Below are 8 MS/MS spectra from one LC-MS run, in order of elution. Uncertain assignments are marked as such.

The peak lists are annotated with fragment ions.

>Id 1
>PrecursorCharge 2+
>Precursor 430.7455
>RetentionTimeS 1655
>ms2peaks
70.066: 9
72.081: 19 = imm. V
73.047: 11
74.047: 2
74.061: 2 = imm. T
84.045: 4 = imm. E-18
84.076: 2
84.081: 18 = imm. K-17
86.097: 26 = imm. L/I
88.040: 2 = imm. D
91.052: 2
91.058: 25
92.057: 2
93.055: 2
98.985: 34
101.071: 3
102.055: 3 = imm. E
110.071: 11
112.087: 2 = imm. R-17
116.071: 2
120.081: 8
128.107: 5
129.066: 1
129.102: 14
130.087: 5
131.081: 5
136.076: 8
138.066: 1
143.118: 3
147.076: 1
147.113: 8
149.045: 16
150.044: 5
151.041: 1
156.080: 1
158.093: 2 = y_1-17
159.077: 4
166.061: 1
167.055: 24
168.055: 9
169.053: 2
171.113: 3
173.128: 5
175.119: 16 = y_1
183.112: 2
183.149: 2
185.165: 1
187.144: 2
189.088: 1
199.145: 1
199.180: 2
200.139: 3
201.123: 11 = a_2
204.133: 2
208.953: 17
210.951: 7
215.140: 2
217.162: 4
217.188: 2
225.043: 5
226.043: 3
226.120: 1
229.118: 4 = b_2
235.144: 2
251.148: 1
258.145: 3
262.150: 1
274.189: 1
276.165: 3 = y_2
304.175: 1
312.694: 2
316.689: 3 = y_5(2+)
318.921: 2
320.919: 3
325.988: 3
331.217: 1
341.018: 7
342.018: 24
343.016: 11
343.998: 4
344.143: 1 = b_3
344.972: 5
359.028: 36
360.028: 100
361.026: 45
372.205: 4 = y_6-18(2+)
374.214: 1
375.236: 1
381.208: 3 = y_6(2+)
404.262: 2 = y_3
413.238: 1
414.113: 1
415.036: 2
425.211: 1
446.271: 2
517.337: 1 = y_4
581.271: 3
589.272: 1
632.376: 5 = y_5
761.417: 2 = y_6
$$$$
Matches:
  VEDLKTR [75%]

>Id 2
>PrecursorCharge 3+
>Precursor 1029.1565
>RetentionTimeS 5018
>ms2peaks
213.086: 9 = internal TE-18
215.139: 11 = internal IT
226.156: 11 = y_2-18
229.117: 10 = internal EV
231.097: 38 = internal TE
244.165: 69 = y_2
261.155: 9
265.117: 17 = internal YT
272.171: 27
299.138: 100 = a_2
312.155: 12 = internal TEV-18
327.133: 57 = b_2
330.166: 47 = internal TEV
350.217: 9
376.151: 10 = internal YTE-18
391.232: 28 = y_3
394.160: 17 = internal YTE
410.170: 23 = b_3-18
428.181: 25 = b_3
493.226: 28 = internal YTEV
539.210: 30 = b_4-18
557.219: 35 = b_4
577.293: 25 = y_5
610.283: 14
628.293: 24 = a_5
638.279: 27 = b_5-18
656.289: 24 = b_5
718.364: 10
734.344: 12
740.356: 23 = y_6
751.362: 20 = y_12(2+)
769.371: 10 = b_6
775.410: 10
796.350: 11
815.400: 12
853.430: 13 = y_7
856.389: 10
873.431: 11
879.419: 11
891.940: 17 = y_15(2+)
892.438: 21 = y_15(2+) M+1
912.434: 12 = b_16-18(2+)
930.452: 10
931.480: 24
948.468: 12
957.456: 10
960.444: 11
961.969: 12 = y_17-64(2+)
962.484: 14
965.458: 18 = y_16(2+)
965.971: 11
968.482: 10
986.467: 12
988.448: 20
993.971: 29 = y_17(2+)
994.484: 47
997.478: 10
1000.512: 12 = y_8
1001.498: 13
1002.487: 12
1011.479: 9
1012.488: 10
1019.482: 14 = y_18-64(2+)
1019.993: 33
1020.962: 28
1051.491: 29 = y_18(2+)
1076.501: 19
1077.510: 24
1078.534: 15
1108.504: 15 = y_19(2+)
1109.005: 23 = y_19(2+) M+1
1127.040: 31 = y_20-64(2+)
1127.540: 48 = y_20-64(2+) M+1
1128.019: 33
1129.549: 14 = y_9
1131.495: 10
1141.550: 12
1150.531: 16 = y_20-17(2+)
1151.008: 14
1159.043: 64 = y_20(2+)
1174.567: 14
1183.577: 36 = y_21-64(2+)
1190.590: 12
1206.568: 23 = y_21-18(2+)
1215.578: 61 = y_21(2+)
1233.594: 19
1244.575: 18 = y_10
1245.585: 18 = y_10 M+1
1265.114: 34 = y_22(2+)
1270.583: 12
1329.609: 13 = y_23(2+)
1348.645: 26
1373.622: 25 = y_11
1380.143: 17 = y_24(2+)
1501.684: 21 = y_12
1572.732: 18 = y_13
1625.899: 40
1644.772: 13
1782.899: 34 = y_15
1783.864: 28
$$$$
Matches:
  YYTEVITNN(deam)GM(ox)PLAKEDEFLYGEFPK [95%]
Matched intensity: 66%
Protein: Lactase/phlorizin hydrolase (Lct, F8VPT3)
Order not fixed by the main ion series: P12-L13, G22-E23, P25-K26

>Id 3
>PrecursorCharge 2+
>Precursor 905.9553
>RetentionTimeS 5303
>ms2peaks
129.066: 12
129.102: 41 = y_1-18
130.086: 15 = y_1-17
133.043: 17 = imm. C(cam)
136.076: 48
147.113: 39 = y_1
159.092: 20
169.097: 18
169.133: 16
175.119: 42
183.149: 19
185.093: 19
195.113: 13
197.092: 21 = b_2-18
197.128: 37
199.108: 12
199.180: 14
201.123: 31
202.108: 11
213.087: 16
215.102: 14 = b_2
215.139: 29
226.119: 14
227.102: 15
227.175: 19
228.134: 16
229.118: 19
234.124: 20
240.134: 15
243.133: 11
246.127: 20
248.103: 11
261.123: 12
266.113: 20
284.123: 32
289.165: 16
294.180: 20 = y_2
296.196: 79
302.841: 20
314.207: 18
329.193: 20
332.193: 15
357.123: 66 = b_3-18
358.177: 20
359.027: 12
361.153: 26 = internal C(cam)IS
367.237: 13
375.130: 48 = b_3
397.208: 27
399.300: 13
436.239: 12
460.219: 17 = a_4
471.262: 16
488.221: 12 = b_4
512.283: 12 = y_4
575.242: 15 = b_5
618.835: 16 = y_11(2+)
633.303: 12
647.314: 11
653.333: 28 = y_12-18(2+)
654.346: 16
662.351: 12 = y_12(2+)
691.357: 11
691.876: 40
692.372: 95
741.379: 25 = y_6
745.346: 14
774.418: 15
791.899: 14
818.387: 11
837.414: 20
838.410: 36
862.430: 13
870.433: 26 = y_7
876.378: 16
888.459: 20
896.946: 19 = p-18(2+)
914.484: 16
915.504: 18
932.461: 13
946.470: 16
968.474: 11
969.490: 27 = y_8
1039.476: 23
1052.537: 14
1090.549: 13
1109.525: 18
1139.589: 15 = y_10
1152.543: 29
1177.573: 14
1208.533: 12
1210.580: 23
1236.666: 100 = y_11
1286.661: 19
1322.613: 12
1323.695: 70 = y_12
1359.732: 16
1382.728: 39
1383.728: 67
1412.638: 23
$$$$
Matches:
  (ac)-ATC(cam)ISPGLVETQFAFK [85%]
Matched intensity: 30%
Protein: Dehydrogenase/reductase SDR family member 11 (Dhrs11, Q3U0B3)
Order not fixed by the main ion series: A1-T2, G7-L8, T11-Q12, F13-A14

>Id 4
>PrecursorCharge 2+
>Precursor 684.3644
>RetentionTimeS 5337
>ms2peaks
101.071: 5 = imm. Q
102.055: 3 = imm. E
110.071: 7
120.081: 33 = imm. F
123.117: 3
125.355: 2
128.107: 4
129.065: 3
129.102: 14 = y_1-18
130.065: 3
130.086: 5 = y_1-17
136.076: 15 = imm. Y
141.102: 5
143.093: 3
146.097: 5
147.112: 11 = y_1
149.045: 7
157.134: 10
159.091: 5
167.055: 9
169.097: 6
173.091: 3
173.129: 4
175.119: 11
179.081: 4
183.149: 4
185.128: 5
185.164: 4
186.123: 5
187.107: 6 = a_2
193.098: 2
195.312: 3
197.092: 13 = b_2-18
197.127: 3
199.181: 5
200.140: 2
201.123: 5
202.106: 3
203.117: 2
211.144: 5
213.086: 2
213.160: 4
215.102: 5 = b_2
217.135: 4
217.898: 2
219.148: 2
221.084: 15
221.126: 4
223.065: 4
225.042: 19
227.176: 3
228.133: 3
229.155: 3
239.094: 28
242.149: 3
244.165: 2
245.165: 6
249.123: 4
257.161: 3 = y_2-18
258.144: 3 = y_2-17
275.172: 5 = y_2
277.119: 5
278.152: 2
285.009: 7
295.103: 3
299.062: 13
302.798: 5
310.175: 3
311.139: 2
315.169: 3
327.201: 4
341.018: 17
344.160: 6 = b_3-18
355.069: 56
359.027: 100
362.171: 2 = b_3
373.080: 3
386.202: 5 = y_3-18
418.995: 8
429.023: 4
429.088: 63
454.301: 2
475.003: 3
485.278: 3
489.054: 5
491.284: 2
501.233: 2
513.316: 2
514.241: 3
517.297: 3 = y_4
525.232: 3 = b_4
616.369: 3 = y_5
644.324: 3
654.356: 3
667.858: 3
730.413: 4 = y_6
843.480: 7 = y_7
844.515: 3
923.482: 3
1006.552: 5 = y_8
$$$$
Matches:
  (ac)-ATFYLNVLEQK [70%]

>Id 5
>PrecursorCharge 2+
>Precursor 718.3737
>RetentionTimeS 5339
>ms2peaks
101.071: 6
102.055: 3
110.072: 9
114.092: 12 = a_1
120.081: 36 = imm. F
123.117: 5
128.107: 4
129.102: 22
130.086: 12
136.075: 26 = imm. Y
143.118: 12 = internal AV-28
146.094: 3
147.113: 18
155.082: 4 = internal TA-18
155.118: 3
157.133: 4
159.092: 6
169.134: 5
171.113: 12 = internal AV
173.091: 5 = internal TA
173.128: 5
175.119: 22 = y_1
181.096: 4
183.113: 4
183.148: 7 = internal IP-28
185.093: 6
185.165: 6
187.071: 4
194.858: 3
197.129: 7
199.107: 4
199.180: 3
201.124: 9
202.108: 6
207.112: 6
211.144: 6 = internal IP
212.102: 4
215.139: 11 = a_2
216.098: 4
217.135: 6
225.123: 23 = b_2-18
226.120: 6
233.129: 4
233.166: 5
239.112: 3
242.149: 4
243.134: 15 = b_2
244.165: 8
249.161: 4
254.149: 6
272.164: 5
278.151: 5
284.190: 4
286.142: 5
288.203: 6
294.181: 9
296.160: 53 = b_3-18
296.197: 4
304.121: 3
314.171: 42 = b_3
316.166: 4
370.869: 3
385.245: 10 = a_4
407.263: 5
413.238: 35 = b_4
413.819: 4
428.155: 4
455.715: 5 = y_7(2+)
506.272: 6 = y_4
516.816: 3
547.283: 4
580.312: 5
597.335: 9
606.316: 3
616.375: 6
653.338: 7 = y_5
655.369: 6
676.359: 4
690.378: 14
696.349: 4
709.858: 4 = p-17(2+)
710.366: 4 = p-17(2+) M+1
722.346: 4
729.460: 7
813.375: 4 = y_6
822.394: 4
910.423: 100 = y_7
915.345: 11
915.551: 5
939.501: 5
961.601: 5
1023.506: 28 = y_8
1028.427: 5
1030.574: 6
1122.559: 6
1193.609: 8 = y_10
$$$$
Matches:
  (ac)-VTAVIPC(cam)FPYAR [85%]
Matched intensity: 56%
Order not fixed by the main ion series: V1-T2, P9-A11

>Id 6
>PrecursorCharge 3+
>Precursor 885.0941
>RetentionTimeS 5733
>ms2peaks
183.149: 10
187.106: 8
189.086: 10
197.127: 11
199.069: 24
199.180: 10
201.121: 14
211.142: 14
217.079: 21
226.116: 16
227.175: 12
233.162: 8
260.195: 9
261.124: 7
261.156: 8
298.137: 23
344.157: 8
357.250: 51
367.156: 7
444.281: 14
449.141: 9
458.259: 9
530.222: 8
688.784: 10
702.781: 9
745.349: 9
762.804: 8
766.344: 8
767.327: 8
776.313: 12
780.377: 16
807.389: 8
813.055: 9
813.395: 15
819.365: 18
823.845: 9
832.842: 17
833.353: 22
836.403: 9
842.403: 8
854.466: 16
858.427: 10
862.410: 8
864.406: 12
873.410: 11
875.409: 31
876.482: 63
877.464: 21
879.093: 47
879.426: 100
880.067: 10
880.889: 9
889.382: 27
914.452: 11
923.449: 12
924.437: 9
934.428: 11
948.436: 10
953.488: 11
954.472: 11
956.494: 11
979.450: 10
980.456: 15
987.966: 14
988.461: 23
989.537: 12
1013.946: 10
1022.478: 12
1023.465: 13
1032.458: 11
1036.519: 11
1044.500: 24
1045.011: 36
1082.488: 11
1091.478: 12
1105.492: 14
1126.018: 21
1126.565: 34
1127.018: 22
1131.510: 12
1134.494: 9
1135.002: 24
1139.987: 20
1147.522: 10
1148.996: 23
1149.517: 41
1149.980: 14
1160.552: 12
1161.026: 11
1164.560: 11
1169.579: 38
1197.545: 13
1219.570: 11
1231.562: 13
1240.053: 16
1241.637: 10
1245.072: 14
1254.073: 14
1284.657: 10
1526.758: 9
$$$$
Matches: unassigned

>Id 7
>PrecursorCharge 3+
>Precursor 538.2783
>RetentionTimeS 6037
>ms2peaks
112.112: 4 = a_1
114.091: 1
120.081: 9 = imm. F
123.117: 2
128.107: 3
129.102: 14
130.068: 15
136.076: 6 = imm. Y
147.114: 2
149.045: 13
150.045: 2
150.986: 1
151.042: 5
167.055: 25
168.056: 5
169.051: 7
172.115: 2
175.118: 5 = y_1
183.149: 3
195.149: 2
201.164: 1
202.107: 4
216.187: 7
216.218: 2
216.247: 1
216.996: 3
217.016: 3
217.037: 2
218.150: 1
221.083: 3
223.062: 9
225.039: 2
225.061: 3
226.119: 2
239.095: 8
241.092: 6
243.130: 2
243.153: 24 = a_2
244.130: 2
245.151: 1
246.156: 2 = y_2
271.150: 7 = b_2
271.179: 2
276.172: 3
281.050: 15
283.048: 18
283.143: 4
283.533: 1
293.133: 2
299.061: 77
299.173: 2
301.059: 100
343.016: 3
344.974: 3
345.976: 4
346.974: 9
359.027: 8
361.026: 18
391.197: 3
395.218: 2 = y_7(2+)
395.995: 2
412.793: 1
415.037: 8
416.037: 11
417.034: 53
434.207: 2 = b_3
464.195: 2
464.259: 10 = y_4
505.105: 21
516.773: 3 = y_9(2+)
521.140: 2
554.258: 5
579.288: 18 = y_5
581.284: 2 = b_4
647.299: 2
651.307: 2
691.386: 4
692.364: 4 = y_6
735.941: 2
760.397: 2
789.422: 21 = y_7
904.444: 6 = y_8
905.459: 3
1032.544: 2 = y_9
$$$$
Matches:
  (+26)-LMYFKDPLDAFAR [85%]
Matched intensity: 18%
Protein: ArfGAP with dual PH domains 1 (Adap1, E9PY16)
Order not fixed by the main ion series: L1-M2, A10-F11

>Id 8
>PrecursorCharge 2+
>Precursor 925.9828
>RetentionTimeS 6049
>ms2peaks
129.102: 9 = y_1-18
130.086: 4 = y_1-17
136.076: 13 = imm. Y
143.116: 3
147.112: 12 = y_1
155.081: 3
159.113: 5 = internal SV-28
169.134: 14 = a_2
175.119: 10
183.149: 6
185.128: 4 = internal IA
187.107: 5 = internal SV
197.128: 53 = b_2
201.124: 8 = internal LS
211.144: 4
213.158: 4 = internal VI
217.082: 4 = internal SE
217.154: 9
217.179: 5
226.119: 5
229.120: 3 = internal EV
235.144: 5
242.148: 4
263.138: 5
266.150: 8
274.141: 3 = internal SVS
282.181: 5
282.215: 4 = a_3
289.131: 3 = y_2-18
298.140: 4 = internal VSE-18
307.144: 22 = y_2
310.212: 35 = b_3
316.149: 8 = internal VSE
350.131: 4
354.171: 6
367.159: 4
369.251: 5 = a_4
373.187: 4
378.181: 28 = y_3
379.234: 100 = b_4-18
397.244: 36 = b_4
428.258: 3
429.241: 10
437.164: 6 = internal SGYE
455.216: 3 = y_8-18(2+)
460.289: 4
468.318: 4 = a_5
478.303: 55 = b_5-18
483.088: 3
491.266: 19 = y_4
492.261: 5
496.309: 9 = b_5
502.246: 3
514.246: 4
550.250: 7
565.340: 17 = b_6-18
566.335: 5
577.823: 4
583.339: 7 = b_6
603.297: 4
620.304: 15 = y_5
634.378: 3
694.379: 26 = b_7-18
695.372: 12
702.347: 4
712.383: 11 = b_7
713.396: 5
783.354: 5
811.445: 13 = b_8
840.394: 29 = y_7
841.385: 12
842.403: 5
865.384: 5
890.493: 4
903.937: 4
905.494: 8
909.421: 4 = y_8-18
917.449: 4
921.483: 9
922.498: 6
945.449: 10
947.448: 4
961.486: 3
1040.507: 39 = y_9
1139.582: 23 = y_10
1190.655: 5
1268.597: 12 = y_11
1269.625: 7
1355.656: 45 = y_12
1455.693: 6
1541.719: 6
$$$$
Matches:
  (+26)-IGLSVSEVISGYEIAC(cam)K [90%]
Matched intensity: 73%
Order not fixed by the main ion series: I1-G2, I9-S10, G11-Y12

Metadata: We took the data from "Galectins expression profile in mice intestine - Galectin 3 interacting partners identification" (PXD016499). The specimen is from Mus musculus. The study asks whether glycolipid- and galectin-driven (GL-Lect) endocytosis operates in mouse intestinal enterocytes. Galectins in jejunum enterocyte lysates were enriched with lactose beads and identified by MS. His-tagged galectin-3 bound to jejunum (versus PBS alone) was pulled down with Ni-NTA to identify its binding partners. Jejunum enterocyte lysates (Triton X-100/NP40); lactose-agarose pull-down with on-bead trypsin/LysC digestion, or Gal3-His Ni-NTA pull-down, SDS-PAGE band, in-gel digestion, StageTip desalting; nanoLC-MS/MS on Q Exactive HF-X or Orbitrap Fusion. The sample: strain: C57BL/6; material: jejunum enterocytes. Protein digestion was performed with trypsin. Fragmentation by HCD.